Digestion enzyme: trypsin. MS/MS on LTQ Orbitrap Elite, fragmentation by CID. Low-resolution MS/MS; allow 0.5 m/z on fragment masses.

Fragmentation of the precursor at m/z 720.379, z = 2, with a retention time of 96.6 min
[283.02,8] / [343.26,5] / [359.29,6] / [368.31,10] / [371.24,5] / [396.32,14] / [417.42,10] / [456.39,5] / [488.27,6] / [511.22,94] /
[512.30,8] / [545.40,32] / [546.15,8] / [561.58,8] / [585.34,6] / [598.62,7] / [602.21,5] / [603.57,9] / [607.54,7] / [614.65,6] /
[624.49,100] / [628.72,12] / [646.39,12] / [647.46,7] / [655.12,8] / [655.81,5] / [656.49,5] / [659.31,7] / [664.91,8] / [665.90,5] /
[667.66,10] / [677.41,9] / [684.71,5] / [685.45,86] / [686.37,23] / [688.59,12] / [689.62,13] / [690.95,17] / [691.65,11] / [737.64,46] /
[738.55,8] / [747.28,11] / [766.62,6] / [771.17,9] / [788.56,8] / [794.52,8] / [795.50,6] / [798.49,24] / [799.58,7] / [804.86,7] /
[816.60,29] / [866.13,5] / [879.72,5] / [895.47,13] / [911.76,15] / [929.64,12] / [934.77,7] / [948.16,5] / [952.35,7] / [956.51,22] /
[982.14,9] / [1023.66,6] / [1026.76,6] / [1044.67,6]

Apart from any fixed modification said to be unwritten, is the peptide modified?
Yes, report cyclisation to pyroglutamate on the N-terminus.

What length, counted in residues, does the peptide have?
Residues: 14.

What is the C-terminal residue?
Residue: arginine (R).

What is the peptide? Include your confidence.
(-17.03)-QGNLDLIGTGALER (confidence 0.99)

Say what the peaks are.
y3: 417.42
y4: 488.27
y5: 545.40
y6: 646.39
y8: 816.60
y9: 929.64
y10: 1044.67
b3: 283.02
b4: 396.32
b5: 511.22
b6: 624.49
b7: 737.64
b8: 794.52
b9: 895.47
b11: 1023.66
y8-H2O: 798.49
y10-H2O: 1026.76
b6-NH3: 607.54
a4: 368.31
b5 isotope: 512.30
y6 isotope: 647.46
b7 isotope: 738.55